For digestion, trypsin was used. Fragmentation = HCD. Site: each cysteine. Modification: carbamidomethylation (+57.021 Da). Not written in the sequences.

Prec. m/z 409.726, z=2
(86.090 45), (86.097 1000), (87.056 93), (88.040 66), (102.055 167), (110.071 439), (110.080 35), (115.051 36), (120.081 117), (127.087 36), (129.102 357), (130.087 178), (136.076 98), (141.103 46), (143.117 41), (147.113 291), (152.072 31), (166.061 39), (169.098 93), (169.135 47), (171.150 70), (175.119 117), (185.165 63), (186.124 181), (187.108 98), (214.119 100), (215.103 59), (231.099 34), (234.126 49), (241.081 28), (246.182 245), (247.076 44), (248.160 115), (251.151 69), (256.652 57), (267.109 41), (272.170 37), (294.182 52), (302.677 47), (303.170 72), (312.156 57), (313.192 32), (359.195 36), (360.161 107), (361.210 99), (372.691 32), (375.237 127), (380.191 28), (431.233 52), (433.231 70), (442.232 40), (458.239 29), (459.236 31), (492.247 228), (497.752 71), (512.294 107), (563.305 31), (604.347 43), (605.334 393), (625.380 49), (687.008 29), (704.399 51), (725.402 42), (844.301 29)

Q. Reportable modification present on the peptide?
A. None to report.

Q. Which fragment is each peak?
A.
y1 +K: 147.113
y2 +V: 246.182
y3 +D: 361.210
y4 +M: 492.247
y5 +I: 605.334
y5^2: 303.170
y6 +V: 704.399
b2 +GG: 115.051
b3 +V: 214.119
b5 +IM: 458.239
y1-H2O: 129.102
y1-NH3: 130.087
a2: 87.056
a3: 186.124
DV-CO internal: 187.108
DV internal: 215.103
MD internal: 247.076
IMD internal: 360.161
L/I immonium: 86.097
D immonium: 88.040

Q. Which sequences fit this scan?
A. GGVIMDVK 0.99